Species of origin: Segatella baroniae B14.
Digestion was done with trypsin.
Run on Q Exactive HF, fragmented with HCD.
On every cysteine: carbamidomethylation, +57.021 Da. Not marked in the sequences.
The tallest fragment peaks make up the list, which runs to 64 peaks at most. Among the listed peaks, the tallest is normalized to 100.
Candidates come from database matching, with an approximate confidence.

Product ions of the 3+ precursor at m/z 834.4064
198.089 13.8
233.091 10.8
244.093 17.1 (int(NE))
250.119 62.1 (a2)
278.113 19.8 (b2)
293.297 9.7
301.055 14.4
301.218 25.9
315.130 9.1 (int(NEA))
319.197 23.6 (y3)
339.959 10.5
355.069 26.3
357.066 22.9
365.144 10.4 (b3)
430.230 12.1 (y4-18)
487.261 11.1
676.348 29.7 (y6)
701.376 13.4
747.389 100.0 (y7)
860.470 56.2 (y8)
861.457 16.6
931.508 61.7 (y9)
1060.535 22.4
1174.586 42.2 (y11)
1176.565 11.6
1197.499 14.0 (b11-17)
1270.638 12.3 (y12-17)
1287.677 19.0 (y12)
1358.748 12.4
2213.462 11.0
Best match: NYSGYETLNTALNEAIAS(fo)LETAK, probability 40% or none of these, probability 60%
Precursor neutral mass: 2500.197 Da